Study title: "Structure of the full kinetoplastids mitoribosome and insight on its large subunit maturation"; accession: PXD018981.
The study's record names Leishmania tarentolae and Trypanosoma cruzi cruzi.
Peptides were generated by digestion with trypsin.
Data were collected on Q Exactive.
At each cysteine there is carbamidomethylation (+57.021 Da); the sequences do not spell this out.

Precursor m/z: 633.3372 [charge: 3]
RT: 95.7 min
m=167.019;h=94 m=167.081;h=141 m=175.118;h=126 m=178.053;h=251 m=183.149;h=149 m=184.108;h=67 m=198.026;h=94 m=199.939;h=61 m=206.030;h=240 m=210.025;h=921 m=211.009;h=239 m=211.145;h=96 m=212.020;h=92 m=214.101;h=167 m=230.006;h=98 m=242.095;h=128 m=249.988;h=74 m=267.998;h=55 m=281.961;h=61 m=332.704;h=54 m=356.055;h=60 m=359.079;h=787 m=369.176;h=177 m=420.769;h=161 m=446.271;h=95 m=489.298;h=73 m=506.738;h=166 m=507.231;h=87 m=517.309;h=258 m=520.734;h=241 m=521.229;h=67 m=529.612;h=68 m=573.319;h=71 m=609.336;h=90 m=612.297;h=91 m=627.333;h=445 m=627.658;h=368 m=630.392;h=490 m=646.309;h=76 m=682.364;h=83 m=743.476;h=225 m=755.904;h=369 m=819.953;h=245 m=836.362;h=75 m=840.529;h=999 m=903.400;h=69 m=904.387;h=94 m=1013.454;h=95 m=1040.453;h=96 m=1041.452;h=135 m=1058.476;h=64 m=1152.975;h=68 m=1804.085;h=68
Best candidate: QMKFEQEHPLLASALR (0.99)
Mods: none
Formula: C84H136N24O24S
Mass error: +0.9 ppm
Explained intensity: 53%
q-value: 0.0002
Residues whose order the peaks leave open: Q1-M2, E5-E7, S13-L15
Matched peaks: y(1) 175.12, internal PL-CO 183.15, internal PL 211.15, b(2)-H2O 242.10, y(8)++ 420.77, y(4) 446.27, y(9)++ 489.30, y(5) 517.31, b(8)-H2O++ 520.73, b(8)-NH3++ 521.23, y(11)-NH3++ 609.34, precursor-H2O+++ 627.33, precursor-NH3+++ 627.66, y(6) 630.39, y(12)++ 682.36, y(7) 743.48, y(13)++ 755.90, y(14)++ 819.95, y(8) 840.53, b(7)-H2O 903.40, b(7)-NH3 904.39, b(8)-H2O 1040.45, b(8)-NH3 1041.45, b(8) 1058.48